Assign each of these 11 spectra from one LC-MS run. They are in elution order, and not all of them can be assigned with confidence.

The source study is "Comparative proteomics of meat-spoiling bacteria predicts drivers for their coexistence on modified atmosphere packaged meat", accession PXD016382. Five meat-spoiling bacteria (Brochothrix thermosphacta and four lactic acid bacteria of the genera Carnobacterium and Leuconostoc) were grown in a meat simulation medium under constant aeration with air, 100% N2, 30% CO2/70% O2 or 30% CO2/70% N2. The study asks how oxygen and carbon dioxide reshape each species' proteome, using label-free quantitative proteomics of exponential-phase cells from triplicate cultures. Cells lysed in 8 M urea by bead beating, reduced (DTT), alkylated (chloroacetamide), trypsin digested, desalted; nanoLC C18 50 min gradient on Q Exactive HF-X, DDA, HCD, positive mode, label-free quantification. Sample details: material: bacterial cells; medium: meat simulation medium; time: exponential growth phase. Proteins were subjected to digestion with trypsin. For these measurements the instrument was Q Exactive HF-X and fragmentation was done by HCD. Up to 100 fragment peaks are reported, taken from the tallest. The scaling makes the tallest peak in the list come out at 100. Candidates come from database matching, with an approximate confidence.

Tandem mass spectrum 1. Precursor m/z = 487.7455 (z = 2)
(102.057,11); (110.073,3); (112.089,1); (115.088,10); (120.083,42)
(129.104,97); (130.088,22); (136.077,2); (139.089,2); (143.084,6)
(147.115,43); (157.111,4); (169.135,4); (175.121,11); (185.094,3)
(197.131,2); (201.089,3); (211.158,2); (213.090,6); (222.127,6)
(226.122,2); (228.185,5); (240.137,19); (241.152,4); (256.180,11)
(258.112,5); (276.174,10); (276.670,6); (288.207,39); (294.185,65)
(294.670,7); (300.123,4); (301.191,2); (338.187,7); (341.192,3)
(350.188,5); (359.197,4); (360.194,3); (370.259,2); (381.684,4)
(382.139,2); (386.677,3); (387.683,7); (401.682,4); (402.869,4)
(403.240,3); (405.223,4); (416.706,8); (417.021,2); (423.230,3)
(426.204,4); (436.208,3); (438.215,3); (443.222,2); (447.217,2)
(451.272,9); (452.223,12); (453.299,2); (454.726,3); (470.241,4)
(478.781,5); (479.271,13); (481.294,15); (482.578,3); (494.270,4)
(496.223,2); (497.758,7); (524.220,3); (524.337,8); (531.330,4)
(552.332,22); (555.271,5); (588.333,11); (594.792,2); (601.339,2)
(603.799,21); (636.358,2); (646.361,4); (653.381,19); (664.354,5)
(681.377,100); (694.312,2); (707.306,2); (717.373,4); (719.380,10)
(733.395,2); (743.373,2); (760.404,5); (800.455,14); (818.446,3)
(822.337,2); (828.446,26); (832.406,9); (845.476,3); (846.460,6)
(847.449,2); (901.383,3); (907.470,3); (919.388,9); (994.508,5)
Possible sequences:
1) AADEHIYR	fairly confident, 90%
Theoretical neutral mass: 973.4617 Da
Mass error: +15.1 ppm
Matched intensity: 14%
Backbone bonds with an ion: 7 of 7
Ions assigned:
imm E 102.057
imm H 110.073
imm R-NH3 112.089
a2 115.088
imm Y 136.077
b2 143.084
y1-H2O 157.111
y1 175.121
b3 258.112
y4²⁺ 294.670
y2 338.187
y5-H2O²⁺ 350.188
y6²⁺ 416.706
y7-H2O²⁺ 443.222
y3 451.272
y7²⁺ 452.223
a5 496.223
b5 524.220
y4 588.333
y5 717.373
y6 832.406

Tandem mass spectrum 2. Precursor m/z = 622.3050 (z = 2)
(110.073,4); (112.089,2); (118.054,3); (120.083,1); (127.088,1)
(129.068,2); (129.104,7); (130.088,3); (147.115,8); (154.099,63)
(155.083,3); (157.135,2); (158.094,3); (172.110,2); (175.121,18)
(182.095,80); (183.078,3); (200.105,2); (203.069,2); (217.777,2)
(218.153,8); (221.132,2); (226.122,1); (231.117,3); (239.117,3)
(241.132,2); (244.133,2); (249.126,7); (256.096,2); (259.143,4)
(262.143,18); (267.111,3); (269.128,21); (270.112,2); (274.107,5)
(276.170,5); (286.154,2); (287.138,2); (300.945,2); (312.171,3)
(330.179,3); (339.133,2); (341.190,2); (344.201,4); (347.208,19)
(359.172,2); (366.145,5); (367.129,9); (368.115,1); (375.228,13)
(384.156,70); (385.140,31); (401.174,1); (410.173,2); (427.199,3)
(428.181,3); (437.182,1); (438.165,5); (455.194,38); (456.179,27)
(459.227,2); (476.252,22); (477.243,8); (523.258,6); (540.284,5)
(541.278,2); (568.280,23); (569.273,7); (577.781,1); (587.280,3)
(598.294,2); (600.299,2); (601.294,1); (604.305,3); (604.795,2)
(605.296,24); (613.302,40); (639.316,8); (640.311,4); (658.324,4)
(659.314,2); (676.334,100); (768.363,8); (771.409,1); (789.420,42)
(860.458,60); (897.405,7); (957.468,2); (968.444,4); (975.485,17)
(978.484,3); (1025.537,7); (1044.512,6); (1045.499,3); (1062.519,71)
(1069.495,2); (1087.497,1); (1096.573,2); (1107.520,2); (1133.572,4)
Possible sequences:
1) QASD(-18.01)AIAEEATR	leaning, 75%
2) QAS(-18.01)DAIAEEATR	doubtful, 10%
Ions assigned under the best match:
imm R-NH3 112.089
y1-NH3 158.094
a2 172.110
y1 175.121
b2-H2O 182.095
b2-NH3 183.078
b2 200.105
internal ASD(-18.01) 256.096
a3 259.143
b3-H2O 269.128
b3-NH3 270.112
y2 276.170
b3 287.138
y3-NH3 330.179
y3 347.208
b4-H2O 366.145
b4-NH3 367.129
b4 384.156
internal AEEA 401.174
a5 427.199
b5-H2O 437.182
b5-NH3 438.165
b5 455.194
y4-NH3 459.227
y4 476.252
a6 540.284
b6 568.280
y5-H2O 587.280
y5 605.296
precursor-H2O²⁺ 613.302
b7 639.316
y6-H2O 658.324
y6-NH3 659.314
y6 676.334
b8 768.363
y7-H2O 771.409
y7 789.420
y8 860.458
b9 897.405
y9 957.468
b10 968.444
y10 1044.512
b11 1069.495

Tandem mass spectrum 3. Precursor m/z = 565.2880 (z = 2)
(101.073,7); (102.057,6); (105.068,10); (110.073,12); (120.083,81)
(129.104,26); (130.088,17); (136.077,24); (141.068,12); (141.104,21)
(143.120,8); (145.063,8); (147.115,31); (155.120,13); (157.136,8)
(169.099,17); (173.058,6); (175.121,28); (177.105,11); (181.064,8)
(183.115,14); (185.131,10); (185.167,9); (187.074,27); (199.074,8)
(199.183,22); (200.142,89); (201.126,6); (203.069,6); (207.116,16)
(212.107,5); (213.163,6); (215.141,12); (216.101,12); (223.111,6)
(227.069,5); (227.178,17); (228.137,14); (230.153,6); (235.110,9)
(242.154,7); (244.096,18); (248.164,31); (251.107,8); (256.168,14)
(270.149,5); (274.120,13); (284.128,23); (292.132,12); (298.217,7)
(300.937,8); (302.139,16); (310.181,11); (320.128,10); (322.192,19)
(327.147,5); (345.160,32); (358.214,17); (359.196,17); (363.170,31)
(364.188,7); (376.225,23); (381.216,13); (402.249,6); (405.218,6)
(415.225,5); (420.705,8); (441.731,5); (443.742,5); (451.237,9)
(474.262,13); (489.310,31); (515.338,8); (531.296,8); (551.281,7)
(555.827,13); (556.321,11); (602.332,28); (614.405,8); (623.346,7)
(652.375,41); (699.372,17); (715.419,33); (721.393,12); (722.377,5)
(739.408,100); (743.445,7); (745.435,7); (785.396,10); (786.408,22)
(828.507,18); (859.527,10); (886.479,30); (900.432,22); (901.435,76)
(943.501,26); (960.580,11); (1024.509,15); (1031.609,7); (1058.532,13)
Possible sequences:
1) AN(+0.98)GFSYLQTK	confident, 99%
Theoretical neutral mass: 1128.5451 Da
Mass error: +14.4 ppm
Matched intensity: 39%
Backbone bonds with an ion: 9 of 9
Ions assigned:
imm Q 101.073
imm F 120.083
y1-H2O 129.104
y1-NH3 130.088
imm Y 136.077
y1 147.115
b2 187.074
a3 216.101
b3-NH3 227.069
y2-H2O 230.153
b3 244.096
y2 248.164
internal GFS-H2O 274.120
internal GFS 292.132
internal N(+0.98)GF 320.128
y3-H2O 358.214
y3-NH3 359.196
y3 376.225
internal YLQ 405.218
y7²⁺ 443.742
y4 489.310
y5 652.375
y6-H2O 721.393
y6-NH3 722.377
y6 739.408
y7 886.479
y8 943.501
y9 1058.532

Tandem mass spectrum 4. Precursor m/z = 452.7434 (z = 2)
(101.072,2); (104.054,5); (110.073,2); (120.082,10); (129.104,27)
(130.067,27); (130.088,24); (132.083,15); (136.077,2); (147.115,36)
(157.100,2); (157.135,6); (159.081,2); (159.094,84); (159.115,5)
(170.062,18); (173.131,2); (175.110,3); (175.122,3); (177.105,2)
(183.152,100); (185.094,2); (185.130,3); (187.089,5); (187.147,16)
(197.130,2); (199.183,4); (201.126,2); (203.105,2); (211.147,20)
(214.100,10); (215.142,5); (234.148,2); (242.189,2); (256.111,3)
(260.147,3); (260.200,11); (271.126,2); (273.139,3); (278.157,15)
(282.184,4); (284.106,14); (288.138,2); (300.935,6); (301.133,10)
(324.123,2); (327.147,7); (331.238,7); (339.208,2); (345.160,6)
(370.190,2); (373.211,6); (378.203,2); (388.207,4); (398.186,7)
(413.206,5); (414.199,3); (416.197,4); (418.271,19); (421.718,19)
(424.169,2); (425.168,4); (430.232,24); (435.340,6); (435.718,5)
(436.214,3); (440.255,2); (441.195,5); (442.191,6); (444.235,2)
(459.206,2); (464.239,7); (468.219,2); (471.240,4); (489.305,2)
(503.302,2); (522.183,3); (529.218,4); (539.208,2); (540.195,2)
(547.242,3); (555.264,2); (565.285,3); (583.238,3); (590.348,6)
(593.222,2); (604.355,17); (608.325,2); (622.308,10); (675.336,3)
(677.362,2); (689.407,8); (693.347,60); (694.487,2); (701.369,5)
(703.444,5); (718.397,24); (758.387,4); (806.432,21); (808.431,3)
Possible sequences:
1) WNWSALK	confident, 99%
Theoretical neutral mass: 903.4603 Da
Mass error: +13.2 ppm
Matched intensity: 34%
Backbone bonds with an ion: 6 of 6
Ions assigned:
y1-H2O 129.104
y1-NH3 130.088
y1 147.115
imm W 159.094
y4-NH3²⁺ 201.126
y2-H2O 242.189
y2 260.200
a2 273.139
b2-NH3 284.106
b2 301.133
internal WSA-H2O 327.147
y3 331.238
internal WSA 345.160
y4 418.271
internal NWSA 459.206
y5 604.355
y6-NH3 701.369
y6 718.397

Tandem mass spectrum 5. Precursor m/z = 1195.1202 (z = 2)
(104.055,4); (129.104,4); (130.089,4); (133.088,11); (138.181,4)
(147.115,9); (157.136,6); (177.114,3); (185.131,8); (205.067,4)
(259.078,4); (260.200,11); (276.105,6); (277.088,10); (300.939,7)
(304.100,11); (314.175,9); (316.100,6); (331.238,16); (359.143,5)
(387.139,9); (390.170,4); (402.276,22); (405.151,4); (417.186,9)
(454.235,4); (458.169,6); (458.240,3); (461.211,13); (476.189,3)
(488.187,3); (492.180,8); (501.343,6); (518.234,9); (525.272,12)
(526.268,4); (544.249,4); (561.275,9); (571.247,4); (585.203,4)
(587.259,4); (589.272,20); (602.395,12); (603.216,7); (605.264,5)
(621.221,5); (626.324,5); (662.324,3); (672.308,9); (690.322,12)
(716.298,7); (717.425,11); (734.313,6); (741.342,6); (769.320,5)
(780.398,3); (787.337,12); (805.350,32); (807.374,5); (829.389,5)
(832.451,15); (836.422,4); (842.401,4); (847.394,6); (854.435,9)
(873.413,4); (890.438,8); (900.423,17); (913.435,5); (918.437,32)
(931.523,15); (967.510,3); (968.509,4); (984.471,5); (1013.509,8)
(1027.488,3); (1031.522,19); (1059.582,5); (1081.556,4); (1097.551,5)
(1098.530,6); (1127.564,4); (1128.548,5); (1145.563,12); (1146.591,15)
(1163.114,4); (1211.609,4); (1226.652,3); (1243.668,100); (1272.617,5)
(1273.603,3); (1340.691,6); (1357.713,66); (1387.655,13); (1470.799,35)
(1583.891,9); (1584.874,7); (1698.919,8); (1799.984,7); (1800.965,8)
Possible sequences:
1) ALEM(+15.99)GATDIINPSQVDDTVAAIK via the M+1 peak	confident, 99%
Theoretical neutral mass: 2387.1890 Da
Matched intensity: 70%
Backbone bonds with an ion: 20 of 22
Ions assigned:
imm M 104.055
y1-H2O 129.104
y1-NH3 130.089
y1 147.115
a2 157.136
b2 185.131
internal M(+15.99)G 205.067
internal EM(+15.99)-H2O 259.078
y2 260.200
internal M(+15.99)GA 276.105
internal EM(+15.99) 277.088
b3 314.175
y3 331.238
y4 402.276
internal EM(+15.99)GA 405.151
b5-CH4SO 454.235
b4 461.211
y5 501.343
b5 518.234
b6-CH4SO 525.272
a6 561.275
b6 589.272
y6 602.395
b7-CH4SO 626.324
a7 662.324
b7-H2O 672.308
b7 690.322
y7 717.425
b8-H2O 787.337
b8 805.350
y8 832.451
b9-CH4SO 854.435
a9 890.438
b9-H2O 900.423
b9 918.437
y9 931.523
b10-H2O 1013.509
b10 1031.522
y10 1059.582
b11-H2O 1127.564
b11-NH3 1128.548
b11 1145.563
y12-NH3 1226.652
y12 1243.668
y13-NH3 1340.691
y13 1357.713
y14 1470.799
y15 1583.891
y16 1698.919

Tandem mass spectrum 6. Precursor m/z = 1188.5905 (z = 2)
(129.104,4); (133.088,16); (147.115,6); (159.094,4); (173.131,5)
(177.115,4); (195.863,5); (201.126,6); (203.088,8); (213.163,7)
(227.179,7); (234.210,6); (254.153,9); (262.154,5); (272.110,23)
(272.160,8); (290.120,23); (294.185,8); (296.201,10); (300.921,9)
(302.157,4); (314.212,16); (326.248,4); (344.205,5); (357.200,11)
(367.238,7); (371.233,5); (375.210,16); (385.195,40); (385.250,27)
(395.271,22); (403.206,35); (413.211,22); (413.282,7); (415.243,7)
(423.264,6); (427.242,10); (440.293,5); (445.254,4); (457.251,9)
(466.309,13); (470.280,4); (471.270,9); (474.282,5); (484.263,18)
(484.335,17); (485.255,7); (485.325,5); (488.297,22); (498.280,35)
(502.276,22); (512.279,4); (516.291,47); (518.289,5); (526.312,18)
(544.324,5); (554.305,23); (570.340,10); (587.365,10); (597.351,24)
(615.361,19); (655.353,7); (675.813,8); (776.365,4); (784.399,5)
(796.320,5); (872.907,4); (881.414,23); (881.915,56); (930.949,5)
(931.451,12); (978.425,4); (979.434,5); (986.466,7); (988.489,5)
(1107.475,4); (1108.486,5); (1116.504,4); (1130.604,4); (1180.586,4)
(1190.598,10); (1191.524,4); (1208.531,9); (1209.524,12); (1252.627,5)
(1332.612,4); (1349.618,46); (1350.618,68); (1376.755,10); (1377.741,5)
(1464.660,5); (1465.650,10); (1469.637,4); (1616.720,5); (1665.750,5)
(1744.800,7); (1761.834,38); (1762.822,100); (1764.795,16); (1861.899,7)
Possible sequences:
1) MASILVPSLDPHESDETPYFK	fairly confident, 95%
Theoretical neutral mass: 2375.1355 Da
Mass error: +13.0 ppm
Matched intensity: 51%
Backbone bonds with an ion: 14 of 20
Ions assigned:
y1-H2O 129.104
y1 147.115
b2 203.088
b3-H2O 272.110
b3 290.120
y2 294.185
internal SIL-H2O 296.201
internal SIL 314.212
internal ILV 326.248
a4 375.210
b4-H2O 385.195
internal ASIL 385.250
b4 403.206
internal PSLD 413.211
internal SILV 413.282
y3 457.251
a5 488.297
b5-H2O 498.280
b5 516.291
y4 554.305
a6 587.365
b6-H2O 597.351
b6 615.361
y5 655.353
y6 784.399
y15-NH3²⁺ 872.907
y15²⁺ 881.414
y16²⁺ 930.949
y16²⁺ 13C 931.451
y8 986.466
y11 1349.618
y11 13C 1350.618
y12 1464.660
y15-NH3 1744.800
y15 1761.834

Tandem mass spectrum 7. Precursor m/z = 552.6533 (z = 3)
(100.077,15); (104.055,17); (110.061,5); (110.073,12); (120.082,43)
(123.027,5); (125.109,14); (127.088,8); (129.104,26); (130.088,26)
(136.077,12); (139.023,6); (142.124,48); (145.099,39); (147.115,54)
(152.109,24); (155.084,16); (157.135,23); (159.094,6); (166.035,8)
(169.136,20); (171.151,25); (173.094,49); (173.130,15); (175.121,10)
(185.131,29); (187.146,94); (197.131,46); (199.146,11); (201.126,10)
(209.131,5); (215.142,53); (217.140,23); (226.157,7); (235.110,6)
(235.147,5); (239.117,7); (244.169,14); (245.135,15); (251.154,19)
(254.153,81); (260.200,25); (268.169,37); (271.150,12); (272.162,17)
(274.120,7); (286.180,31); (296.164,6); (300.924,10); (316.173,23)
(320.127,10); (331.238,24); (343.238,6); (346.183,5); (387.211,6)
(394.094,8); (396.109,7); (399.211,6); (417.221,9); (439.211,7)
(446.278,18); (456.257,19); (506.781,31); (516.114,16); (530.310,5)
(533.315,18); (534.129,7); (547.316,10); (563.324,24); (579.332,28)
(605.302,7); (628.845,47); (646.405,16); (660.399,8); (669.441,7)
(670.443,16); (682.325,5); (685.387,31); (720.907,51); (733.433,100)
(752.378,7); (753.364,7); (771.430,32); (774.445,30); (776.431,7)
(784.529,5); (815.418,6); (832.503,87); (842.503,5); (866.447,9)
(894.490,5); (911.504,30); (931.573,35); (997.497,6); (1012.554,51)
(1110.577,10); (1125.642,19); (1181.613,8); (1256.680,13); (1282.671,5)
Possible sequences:
1) LTALMITHNLTDALK via the M+1 peak	confident, 99%
Theoretical neutral mass: 1653.9124 Da
Matched intensity: 53%
Backbone bonds with an ion: 13 of 14
Ions assigned:
imm M 104.055
imm H 110.073
y1-H2O 129.104
y1-NH3 130.088
internal TA-CO 145.099
y1 147.115
internal TA-H2O 155.084
internal AL-CO 157.135
internal TA 173.094
internal AL 185.131
a2 187.146
b2-H2O 197.131
b2 215.142
internal LM-CO 217.140
internal TH 239.117
internal LM 245.135
y2 260.200
b3-H2O 268.169
b3 286.180
internal ALM 316.173
y3 331.238
internal MIT 346.183
internal TALM 417.221
y8²⁺ 456.257
y9²⁺ 506.781
b5 530.310
y5 547.316
y10²⁺ 563.324
y11²⁺ 628.845
y6 660.399
y12²⁺ 685.387
y13²⁺ 720.907
y14²⁺ 771.430
y7 774.445
y8 911.504
y9 1012.554
y10 1125.642
y11 1256.680

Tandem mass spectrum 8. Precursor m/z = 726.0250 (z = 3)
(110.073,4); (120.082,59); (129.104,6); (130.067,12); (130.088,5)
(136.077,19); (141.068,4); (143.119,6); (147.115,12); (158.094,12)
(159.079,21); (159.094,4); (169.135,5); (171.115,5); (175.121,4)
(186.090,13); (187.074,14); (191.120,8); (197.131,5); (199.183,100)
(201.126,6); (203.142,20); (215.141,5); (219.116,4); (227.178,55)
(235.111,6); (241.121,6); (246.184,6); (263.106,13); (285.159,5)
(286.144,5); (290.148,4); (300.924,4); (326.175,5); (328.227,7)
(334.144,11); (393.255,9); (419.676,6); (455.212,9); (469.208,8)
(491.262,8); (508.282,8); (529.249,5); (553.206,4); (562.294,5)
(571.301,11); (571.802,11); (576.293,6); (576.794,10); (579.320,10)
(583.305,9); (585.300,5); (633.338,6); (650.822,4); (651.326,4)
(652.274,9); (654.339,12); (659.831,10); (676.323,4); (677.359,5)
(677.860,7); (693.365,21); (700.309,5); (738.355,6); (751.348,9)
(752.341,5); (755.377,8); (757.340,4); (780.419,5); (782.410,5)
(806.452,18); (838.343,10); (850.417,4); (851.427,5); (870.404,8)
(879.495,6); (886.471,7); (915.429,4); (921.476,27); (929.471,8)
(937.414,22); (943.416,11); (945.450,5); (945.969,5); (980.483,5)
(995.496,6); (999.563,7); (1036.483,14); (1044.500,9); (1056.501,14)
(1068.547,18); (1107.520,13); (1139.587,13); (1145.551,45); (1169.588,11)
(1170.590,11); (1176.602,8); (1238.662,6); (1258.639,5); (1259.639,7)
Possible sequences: unassigned

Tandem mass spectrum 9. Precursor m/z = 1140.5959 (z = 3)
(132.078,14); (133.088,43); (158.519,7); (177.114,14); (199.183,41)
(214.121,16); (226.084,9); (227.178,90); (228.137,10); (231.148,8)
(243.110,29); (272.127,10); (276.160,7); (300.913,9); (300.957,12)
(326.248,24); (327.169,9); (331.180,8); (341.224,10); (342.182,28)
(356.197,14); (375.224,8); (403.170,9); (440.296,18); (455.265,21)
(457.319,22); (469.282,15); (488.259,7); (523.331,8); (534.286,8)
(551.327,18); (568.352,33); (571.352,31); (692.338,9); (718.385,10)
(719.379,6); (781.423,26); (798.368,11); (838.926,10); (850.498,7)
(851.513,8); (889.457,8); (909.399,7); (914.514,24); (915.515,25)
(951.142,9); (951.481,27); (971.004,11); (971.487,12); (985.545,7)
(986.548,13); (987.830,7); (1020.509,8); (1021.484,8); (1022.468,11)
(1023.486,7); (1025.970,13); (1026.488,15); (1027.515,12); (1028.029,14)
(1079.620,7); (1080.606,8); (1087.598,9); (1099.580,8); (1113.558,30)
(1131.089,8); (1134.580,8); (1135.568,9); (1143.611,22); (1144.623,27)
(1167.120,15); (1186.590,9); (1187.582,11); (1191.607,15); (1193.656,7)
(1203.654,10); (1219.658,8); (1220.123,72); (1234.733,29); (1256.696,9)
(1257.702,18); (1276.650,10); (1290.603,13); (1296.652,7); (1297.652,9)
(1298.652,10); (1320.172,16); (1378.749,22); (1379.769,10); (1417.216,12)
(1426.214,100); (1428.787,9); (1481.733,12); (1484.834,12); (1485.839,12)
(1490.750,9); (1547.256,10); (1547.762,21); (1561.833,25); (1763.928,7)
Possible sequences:
1) ILVNQPDSIGGVGDIYTDAMRPSLTLGTGSWGK via the M+1 peak	fairly confident, 90%
Theoretical neutral mass: 3417.7239 Da
Matched intensity: 48%
Backbone bonds with an ion: 17 of 32
Ions assigned:
a2 199.183
internal GGV 214.121
b2 227.178
internal IGG 228.137
internal VGD 272.127
b3 326.248
internal VNQ 342.182
b4 440.296
internal LVNQ 455.265
b5-NH3 551.327
b5 568.352
y7 692.338
y15²⁺ 781.423
y16²⁺ 838.926
y17²⁺ 889.457
y18²⁺ 971.004
y19²⁺ 1027.515
b21-H2O²⁺ 1099.580
y21²⁺ 1113.558
precursor-NH3³⁺ 1134.580
y12-NH3 1186.590
y23²⁺ 1191.607
b12 1193.656
y12 1203.654
y24²⁺ 1220.123
y25²⁺ 1276.650
b25-H2O²⁺ 1298.652
y26²⁺ 1320.172
y28-H2O²⁺ 1417.216
y28²⁺ 1426.214
y29-NH3²⁺ 1481.733
y14 1490.750
y30²⁺ 1547.256
y30²⁺ 13C 1547.762
y15 1561.833

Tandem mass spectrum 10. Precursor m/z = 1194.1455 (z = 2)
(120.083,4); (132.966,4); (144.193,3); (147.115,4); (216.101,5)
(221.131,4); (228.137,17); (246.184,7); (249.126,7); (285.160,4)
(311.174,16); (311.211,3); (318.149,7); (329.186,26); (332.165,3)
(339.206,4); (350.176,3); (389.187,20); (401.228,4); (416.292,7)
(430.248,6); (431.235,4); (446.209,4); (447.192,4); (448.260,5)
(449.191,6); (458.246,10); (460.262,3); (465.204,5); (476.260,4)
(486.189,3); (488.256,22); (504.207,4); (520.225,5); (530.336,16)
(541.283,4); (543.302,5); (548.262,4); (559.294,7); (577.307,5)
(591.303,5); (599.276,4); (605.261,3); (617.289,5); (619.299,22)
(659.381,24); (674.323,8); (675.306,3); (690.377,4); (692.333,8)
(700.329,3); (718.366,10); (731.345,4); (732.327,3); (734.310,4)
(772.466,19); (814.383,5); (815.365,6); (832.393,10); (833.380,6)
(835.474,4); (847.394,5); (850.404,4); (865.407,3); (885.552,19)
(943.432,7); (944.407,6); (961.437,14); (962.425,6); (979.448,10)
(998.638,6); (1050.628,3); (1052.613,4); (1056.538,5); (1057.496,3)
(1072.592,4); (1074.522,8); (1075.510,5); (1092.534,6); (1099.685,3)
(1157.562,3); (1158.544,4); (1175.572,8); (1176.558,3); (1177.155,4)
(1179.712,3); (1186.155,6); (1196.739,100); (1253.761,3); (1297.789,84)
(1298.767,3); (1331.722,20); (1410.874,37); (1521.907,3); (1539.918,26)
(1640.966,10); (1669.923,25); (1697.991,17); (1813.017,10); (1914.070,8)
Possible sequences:
1) AVW(+31.99)VMVPAGIPTNSTIDTLIEK	doubtful, 35%
Ions assigned:
y1 147.115
b3 389.187
a4 460.262
b4 488.256
a5 591.303
b5 619.299
a6 690.377
b6 718.366
y12 1331.722
y16 1669.923

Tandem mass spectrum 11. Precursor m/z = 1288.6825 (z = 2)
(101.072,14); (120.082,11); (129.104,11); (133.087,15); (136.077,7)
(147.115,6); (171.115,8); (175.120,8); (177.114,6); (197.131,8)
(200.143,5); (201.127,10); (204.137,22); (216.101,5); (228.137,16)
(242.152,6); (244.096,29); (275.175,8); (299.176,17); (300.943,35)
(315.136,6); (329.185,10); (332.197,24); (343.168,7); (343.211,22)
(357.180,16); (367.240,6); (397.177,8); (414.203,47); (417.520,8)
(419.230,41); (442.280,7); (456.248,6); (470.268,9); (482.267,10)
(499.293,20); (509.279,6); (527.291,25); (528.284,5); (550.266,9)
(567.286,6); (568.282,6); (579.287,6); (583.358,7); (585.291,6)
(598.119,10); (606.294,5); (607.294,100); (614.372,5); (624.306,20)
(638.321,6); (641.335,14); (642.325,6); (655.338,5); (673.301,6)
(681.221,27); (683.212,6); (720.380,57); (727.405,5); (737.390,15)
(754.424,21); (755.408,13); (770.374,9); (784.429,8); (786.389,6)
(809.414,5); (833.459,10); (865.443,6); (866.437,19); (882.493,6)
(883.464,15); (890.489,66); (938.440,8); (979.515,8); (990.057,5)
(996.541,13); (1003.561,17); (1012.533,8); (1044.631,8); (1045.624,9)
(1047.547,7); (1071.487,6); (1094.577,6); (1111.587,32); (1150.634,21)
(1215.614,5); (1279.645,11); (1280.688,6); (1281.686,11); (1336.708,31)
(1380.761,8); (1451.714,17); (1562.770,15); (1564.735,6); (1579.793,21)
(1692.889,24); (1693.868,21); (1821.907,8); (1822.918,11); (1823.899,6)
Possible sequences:
1) GLQDINLEIQDGEFIGIIGMSGAGK via the M+1 peak	confident, 99%
Theoretical neutral mass: 2574.3000 Da
Matched intensity: 66%
Backbone bonds with an ion: 22 of 24
Ions assigned:
imm Q 101.072
imm F 120.082
y1-H2O 129.104
y1 147.115
b2 171.115
internal IN-CO 200.143
y2 204.137
internal SGA 216.101
internal IN 228.137
internal LQ 242.152
internal QD 244.096
y3 275.175
b3 299.176
y4 332.197
internal DIN 343.168
internal LQD 357.180
b4-NH3 397.177
b4 414.203
y5 419.230
internal DINL 456.248
internal LQDI 470.268
a5 499.293
b5-H2O 509.279
b5 527.291
y6 550.266
y7 607.294
b6-NH3 624.306
b6 641.335
y8 720.380
b7-NH3 737.390
b7 754.424
y9 833.459
b8-H2O 865.443
b8-NH3 866.437
b8 883.464
y10 890.489
b9-NH3 979.515
b9 996.541
y11 1003.561
y12 1150.634
precursor-NH3²⁺ 1279.645
y14 1336.708
y15 1451.714
y16-NH3 1562.770
y16 1579.793
y17 1692.889
y18 1821.907
y18 13C 1822.918